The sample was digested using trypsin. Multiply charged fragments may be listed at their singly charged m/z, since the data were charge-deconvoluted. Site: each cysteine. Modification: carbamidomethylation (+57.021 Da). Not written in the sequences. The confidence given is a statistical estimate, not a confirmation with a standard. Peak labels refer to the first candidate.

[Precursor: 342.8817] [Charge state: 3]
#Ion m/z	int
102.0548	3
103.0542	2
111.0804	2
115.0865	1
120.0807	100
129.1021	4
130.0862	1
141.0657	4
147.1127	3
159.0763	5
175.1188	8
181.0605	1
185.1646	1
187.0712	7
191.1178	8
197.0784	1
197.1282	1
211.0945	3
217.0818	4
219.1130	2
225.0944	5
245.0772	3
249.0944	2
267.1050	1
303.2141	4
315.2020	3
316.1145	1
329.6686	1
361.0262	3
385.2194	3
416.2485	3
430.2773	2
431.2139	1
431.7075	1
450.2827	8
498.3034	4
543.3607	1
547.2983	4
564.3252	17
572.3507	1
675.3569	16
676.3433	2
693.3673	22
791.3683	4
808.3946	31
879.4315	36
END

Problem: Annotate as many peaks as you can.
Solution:
- 120.0807: b3-H2O²⁺
- 129.1021: y1-H2O
- 130.0862: y1-NH3
- 147.1127: y1
- 315.2020: y3
- 385.2194: b5
- 416.2485: y4
- 498.3034: b6

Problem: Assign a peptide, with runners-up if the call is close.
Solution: KGAGALITPAK
Chance of being right: 0.95